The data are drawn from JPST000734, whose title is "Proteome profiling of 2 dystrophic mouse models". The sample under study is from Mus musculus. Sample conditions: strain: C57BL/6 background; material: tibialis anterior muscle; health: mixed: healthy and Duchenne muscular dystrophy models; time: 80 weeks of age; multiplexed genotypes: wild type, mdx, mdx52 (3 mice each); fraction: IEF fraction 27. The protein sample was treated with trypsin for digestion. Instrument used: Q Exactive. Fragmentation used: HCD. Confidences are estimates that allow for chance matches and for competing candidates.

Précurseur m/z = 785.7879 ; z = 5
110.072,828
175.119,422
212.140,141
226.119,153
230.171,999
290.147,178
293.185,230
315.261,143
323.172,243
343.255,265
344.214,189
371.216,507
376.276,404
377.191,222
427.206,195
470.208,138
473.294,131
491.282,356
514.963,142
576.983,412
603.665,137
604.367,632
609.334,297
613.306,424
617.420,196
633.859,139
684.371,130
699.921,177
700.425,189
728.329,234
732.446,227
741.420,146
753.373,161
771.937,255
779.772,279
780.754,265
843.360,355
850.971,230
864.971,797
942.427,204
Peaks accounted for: {"immonium H": 110.07, "y1": 175.12, "PQ internal": 226.12, "tag ion": 230.17, "y2": 290.15, "PPQ internal": 323.17, "b1": 344.21, "b4^2": 371.22, "y3": 427.21, "PPQM[Oxidation] internal": 470.21, "DK[TMT6plex] internal": 473.29, "b2": 491.28, "b9^3": 514.96, "b11^3": 576.98, "b3": 604.37, "b12^3": 609.33, "y5": 613.31, "b14^3": 684.37, "y6": 728.33, "b4": 741.42, "b9^2": 771.94, "y7": 843.36, "b11^2": 864.97, "y8": 942.43}
Proposed peptide: [TMT6plex]-NFLHLTDK[TMT6plex]DGEPPQM[Oxidation]LLEDSNNVDDSVHDR (confidence 99%)
Modifications: a TMT 6/10/11-plex tag on the N-terminus, a TMT 6/10/11-plex tag on K8 and oxidation on M15; Elemental formula: C161[13C]8H264N44[15N]2O59S; Calculated monoisotopic mass: 3923.9002 Da; Precursor mass error: +0.8 ppm; Matched intensity: 71%; From protein: Ubiquitin carboxyl-terminal hydrolase 47 (Usp47, Q8BY87); Organism: Mus musculus; Measured neutral mass: 3923.903 Da; Order not fixed by the main ion series: L5-D9, G10-E11, P13-Q14, M15-N22, S26-V27